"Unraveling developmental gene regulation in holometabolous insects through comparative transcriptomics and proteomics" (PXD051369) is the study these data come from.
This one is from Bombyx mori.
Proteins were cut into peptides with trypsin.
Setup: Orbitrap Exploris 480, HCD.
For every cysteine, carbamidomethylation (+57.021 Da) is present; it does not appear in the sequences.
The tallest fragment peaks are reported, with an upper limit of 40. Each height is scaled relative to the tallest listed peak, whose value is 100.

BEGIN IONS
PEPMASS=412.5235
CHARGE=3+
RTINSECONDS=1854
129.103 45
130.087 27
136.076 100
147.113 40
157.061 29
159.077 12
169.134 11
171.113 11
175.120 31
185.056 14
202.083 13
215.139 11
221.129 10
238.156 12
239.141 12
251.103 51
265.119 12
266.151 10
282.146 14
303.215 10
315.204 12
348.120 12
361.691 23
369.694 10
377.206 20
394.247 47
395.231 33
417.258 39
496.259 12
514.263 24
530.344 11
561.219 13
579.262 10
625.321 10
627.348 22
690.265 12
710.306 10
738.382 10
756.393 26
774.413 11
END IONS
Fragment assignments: y_1 +K = 147.113, y_3 +TE = 377.206, y_4 +H = 514.263, y_5 +L = 627.348, y_6 +E = 756.393, b_2 +SN = 202.083, y_1-H2O = 129.103, y_1-NH3 = 130.087, y_4-H2O = 496.259, y_6-H2O = 738.382, y_6-H2O++ = 369.694, b_2-NH3 = 185.056, imm. Y = 136.076
Proposed peptide: SNDYELHTEK
Match confidence: almost certain, 99%
Mods: none | Elemental formula: C52H78N14O21 | Theoretical neutral mass: 1234.5466 Da | Mass error: +1.7 ppm | Share of listed intensity explained: 43% | Backbone bonds with an ion: 6 of 9